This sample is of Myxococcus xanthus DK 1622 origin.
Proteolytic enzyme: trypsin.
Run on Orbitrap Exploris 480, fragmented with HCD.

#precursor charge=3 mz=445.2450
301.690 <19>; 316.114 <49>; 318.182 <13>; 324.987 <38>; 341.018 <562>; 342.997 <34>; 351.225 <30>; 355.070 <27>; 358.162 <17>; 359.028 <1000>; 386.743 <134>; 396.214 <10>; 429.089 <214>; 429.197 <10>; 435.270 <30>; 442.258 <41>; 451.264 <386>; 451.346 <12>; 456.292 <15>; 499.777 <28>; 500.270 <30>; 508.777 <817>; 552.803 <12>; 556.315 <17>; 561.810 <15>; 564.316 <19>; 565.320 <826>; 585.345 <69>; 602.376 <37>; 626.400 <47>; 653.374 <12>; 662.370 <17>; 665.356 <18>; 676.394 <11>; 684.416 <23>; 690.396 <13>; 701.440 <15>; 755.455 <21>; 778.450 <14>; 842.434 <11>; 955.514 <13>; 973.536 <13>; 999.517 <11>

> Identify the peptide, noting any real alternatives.
GFIDEAVGTIRR - 99%

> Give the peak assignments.
301.690 [y5++], 316.114 [internal DEA], 318.182 [b3], 351.225 [y6++], 358.162 [internal IDE], 386.743 [y7++], 429.197 [internal IDEA], 442.258 [y8-H2O++], 451.264 [y8++], 499.777 [y9-H2O++], 500.270 [y9-NH3++], 508.777 [y9++], 556.315 [y10-H2O++], 565.320 [y10++], 585.345 [y5-NH3], 602.376 [y5], 684.416 [y6-NH3], 701.440 [y6], 755.455 [y7-NH3], 999.517 [y9-NH3]

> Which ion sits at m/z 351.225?
mz=351.225; ion=y6++; description=the last 6 residues (VGTIRR), charge 2+

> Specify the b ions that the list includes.
b3.

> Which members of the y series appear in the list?
y5, y6, y7, y8, y9 and y10.

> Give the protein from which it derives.
GMP synthase [glutamine-hydrolyzing] (guaA, Q1D5W6), residues 204 to 215.